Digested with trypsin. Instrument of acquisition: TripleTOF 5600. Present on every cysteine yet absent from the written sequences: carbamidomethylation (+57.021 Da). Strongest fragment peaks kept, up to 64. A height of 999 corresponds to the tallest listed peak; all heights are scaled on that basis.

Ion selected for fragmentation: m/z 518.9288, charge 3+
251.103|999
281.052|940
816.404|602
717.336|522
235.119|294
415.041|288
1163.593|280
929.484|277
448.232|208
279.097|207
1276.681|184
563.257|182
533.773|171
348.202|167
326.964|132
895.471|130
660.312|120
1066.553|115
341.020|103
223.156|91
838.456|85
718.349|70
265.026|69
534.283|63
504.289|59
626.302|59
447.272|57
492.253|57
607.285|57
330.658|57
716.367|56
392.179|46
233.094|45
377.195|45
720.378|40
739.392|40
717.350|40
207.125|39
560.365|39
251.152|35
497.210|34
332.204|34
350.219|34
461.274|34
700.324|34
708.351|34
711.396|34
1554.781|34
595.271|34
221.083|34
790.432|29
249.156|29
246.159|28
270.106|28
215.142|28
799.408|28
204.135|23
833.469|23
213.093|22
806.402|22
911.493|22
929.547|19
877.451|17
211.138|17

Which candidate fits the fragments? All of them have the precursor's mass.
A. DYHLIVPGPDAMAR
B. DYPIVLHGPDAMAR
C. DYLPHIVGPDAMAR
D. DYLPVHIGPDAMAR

DYLPHIVGPDAMAR, labeled C.

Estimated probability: 99%
Matched peaks: 207.125 (internal PH-28) | 223.156 (internal HI-28) | 235.119 (internal PH) | 246.159 (y2) | 251.103 (a2) | 251.152 (internal HI) | 270.106 (internal GPD) | 279.097 (b2) | 330.658 (y6^2+) | 348.202 (internal LPH) | 350.219 (internal HIV) | 377.195 (y3) | 392.179 (b3) | 447.272 (internal PHIV) | 448.232 (y4) | 504.289 (internal PHIVG) | 533.773 (y10^2+) | 563.257 (y5) | 626.302 (b5) | 660.312 (y6) | 717.336 (y7) | 720.378 (y13^2+) | 816.404 (y8) | 838.456 (b7) | 877.451 (b8-18) | 895.471 (b8) | 911.493 (y9-18) | 929.484 (y9) | 1066.553 (y10) | 1163.593 (y11) | 1276.681 (y12)